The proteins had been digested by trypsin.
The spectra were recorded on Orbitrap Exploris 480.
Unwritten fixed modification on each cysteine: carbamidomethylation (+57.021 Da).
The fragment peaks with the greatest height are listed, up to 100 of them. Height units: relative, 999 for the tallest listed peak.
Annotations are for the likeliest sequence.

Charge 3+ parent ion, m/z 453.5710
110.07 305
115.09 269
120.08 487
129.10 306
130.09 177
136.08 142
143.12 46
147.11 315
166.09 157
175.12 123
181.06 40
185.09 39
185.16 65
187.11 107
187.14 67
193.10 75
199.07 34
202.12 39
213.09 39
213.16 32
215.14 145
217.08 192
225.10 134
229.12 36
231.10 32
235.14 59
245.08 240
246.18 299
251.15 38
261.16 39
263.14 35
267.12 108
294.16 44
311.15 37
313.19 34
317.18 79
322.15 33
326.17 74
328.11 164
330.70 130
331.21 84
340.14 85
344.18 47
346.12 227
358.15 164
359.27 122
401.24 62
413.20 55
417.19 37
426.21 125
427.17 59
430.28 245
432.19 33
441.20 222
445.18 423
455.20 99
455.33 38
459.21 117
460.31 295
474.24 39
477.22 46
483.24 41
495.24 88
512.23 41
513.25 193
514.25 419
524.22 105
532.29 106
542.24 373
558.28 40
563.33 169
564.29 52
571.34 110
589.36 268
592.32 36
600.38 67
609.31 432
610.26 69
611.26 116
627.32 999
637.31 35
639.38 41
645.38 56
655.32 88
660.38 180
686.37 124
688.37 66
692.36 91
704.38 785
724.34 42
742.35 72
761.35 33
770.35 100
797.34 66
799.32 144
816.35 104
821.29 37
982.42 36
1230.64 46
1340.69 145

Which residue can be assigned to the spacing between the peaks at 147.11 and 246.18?
The two peaks differ by 99.07; this matches valine (V), residue mass 99.07.

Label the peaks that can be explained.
{"110.07": "imm H", "129.10": "y(1)-H2O", "130.09": "y(1)-NH3", "136.08": "imm Y", "147.11": "y(1)", "193.10": "a(2)", "246.18": "y(2)", "322.15": "internal-HSP", "326.17": "internal-PLD", "328.11": "internal-DET-H2O", "340.14": "b(3)-H2O", "344.18": "y(6)-NH3 2+", "346.12": "internal-DET", "358.15": "b(3)", "359.27": "y(3)", "413.20": "internal-SPLD", "417.19": "a(4)", "427.17": "b(4)-H2O", "441.20": "b(8)-H2O 2+", "445.18": "b(4)", "459.21": "internal-LDET", "460.31": "y(4)", "524.22": "b(5)-H2O", "542.24": "b(5)", "571.34": "y(5)-H2O", "589.36": "y(5)", "627.32": "a(6)", "637.31": "b(6)-H2O", "655.32": "b(6)", "686.37": "y(6)-H2O", "704.38": "y(6)", "742.35": "a(7)", "770.35": "b(7)", "982.42": "b(9)-H2O"}

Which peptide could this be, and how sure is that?
GYHSPLDETLVK
Estimated confidence: very high

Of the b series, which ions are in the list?
b3, b4, b5, b6 and b7.

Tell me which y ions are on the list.
y1, y2, y3, y4, y5 and y6.

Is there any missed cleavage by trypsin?
Count: 0.

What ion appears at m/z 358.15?
That peak, m/z 358.15, is b(3): the first 3 residues (GYH), charge 1+.